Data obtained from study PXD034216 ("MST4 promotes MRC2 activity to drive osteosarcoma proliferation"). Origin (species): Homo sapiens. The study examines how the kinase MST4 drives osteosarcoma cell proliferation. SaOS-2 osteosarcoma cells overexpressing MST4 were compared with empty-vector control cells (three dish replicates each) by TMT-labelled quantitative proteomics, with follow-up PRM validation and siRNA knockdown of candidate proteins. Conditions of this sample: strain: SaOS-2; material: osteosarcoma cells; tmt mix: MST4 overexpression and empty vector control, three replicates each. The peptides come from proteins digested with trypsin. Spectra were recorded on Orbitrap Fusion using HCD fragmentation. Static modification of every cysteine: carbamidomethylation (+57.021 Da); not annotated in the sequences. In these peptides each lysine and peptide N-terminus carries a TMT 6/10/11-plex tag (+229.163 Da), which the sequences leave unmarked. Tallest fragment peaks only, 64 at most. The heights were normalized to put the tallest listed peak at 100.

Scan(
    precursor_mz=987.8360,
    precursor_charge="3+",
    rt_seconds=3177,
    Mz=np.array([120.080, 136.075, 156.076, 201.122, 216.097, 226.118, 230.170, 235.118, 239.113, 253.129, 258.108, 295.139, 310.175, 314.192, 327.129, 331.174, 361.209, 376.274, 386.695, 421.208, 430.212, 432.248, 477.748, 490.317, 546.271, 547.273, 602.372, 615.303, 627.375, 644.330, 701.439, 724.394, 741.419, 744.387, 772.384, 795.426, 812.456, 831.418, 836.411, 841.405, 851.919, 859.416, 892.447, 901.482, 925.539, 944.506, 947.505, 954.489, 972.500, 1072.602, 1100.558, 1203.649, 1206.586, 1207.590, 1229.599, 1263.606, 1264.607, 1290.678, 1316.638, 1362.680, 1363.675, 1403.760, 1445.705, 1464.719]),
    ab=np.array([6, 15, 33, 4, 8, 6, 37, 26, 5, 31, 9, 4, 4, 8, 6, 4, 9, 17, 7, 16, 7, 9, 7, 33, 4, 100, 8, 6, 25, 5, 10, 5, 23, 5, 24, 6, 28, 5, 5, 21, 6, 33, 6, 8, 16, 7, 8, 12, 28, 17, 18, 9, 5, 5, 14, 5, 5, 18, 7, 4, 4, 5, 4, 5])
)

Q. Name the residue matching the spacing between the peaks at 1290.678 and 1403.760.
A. The interval measures 113.082 and matches leucine or isoleucine (L/I), residue mass 113.084.

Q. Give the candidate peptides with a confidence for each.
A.
  MADPQSIQESQNLSMFLANHNK (almost certain, 99%)

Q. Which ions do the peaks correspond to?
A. 376.274 (y1); 490.317 (y2); 627.375 (y3); 314.192 (y3²⁺); 741.419 (y4); 812.456 (y5); 925.539 (y6); 1072.602 (y7); 1203.649 (y8); 1290.678 (y9); 1403.760 (y10); 361.209 (b1); 432.248 (b2); 547.273 (b3); 644.330 (b4); 772.384 (b5); 859.416 (b6); 972.500 (b7); 1100.558 (b8); 1229.599 (b9); 1316.638 (b10); 724.394 (y4-NH3); 795.426 (y5-NH3); 841.405 (b6-H2O); 954.489 (b7-H2O); 744.387 (a5); 831.418 (a6); 944.506 (a7); 201.122 (internal-SI); 216.097 (internal-QS); 226.118 (internal-PQ); 258.108 (internal-QE); 120.080 (F immonium); 230.170 (tag ion)

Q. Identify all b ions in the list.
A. b1, b2, b3, b4, b5, b6, b7, b8, b9 and b10.